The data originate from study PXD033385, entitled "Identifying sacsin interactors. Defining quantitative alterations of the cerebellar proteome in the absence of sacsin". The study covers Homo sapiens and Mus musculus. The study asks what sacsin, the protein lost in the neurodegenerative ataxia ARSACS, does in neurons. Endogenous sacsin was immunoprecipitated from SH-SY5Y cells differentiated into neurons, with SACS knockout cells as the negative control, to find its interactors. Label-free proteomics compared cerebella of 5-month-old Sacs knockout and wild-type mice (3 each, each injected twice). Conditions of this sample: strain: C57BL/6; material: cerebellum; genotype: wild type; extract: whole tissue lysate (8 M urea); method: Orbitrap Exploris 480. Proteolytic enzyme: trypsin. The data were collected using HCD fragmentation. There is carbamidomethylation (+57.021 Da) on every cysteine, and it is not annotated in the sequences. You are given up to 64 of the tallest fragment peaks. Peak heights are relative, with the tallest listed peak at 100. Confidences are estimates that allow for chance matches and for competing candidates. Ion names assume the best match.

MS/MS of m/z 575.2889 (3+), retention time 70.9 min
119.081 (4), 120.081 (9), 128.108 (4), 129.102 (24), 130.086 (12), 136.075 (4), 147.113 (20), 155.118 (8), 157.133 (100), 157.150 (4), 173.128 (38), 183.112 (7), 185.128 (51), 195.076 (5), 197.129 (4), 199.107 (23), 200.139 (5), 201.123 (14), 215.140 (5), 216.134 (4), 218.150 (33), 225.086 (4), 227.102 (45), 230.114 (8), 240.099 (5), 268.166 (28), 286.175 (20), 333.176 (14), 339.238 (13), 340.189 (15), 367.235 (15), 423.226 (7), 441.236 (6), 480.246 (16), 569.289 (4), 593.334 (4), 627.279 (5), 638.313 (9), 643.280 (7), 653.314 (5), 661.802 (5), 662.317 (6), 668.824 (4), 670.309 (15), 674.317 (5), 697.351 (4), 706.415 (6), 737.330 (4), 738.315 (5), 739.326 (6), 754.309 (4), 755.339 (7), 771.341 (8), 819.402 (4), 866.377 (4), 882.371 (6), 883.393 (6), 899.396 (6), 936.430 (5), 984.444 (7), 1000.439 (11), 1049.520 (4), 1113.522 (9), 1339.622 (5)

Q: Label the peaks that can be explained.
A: 120.08 Imm-F; 129.10 y1-H2O; 130.09 y1-NH3; 147.11 y1; 157.13 a2; 173.13 int. TV-CO; 183.11 int. TV-H2O; 185.13 b2; 197.13 int. VP; 199.11 int. PE-CO; 201.12 int. TV; 215.14 int. LT; 216.13 y2-H2O; 227.10 int. PE; 230.11 int. TQ; 268.17 b3-H2O; 286.18 b3; 340.19 int. PEL; 367.24 b4-H2O; 441.24 int. PELT; 569.29 precursor-H2O+++; 593.33 b6-H2O; 638.31 y11-CH4SO++; 643.28 y5; 661.80 y11-NH3++; 670.31 y11++; 697.35 int. PELTQQ; 706.42 b7-H2O; 754.31 y6-NH3; 771.34 y6; 882.37 y7-NH3; 899.40 y7; 1000.44 y8; 1049.52 y9-CH4SO; 1113.52 y9; 1339.62 y11

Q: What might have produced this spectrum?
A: ALTVPELTQQM(+15.99)FDSK (99%)